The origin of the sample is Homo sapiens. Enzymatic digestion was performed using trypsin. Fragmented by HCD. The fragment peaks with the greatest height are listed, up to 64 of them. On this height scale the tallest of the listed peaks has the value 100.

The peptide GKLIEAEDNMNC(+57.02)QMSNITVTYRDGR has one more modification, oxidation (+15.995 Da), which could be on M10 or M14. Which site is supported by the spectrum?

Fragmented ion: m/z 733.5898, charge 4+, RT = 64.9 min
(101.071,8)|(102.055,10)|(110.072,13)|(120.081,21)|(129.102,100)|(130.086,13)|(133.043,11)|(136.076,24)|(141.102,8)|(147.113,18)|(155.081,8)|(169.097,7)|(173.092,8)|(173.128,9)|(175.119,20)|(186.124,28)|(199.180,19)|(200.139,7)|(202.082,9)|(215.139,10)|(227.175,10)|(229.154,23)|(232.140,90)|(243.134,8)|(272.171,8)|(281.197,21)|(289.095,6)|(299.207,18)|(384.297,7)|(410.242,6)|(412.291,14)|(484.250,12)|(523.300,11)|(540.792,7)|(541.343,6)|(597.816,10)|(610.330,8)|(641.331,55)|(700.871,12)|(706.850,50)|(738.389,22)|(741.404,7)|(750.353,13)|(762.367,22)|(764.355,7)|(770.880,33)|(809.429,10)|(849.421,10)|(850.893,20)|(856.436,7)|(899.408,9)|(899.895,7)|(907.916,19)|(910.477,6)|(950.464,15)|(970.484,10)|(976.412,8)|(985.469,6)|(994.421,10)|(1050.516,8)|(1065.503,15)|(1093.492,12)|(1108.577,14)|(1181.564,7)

The modification lies on M10, hence GKLIEAEDNM(+15.99)NC(+57.02)QMSNITVTYRDGR. The modification must be on M10, not on M14, to fit y12^2+ at 706.850, y13^2+ at 770.880 and y14^2+ at 850.893.

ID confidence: 99%
What each peak is:
immonium Q 101.071
immonium E 102.055
immonium C(cam) 133.043
immonium Y 136.076
b3-18^2+ 141.102
b2-17 169.097
y1 175.119
b2 186.124
internal LI-28 199.180
internal SN 202.082
internal IT 215.139
internal LI 227.175
y2 232.140
y4-18^2+ 243.134
b3-18 281.197
internal C(+57.02)Q 289.095
b3 299.207
a4 384.297
b4 412.291
y8^2+ 484.250
y9^2+ 540.792
y10^2+ 597.816
y11^2+ 641.331
y12^2+ 706.850
y6-17 750.353
y13-17^2+ 762.367
y13^2+ 770.880
y7-17 849.421
y14^2+ 850.893
b8 856.436
y15-17^2+ 899.408
y15^2+ 907.916
y8-17 950.464
b9 970.484